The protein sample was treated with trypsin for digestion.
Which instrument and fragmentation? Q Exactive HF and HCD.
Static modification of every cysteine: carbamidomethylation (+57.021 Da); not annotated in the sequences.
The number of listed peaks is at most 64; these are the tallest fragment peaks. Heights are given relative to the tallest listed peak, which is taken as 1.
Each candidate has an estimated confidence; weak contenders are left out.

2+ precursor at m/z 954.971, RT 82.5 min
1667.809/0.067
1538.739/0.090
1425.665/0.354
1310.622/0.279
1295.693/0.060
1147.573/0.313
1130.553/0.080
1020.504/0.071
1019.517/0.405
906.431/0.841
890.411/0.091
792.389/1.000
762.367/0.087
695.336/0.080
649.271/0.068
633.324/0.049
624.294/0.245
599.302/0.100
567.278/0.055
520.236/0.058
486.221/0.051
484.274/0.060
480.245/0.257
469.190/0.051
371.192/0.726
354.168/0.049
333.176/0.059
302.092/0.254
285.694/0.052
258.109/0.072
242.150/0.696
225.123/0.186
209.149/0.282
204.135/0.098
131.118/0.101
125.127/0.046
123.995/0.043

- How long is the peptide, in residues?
  Length: 17 residues.

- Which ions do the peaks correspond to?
  204.135 -> y2; 333.176 -> y3; 480.245 -> y4; 567.278 -> y5; 624.294 -> y6; 695.336 -> y7; 792.389 -> y8; 906.431 -> y9; 1019.517 -> y10; 1147.573 -> y11; 1425.665 -> y13; 1538.739 -> y14; 242.150 -> b2; 371.192 -> b3; 484.274 -> b4; 599.302 -> b5; 762.367 -> b6; 1130.553 -> y11-NH3; 225.123 -> b2-NH3; 354.168 -> b3-NH3; 258.109 -> int QE; 486.221 -> int QELD; 520.236 -> int LDYQ

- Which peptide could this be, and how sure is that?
  IQELDYQINPAGSFEGK
Est. probability: 99%

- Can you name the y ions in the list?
  y2, y3, y4, y5, y6, y7, y8, y9, y10, y11, y13 and y14.

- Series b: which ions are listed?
  b2, b3, b4, b5 and b6.

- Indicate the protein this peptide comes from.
  Tyrosine--tRNA ligase (tyrS, A0A3S6QMR2, Liquorilactobacillus hordei), residues 383 to 399.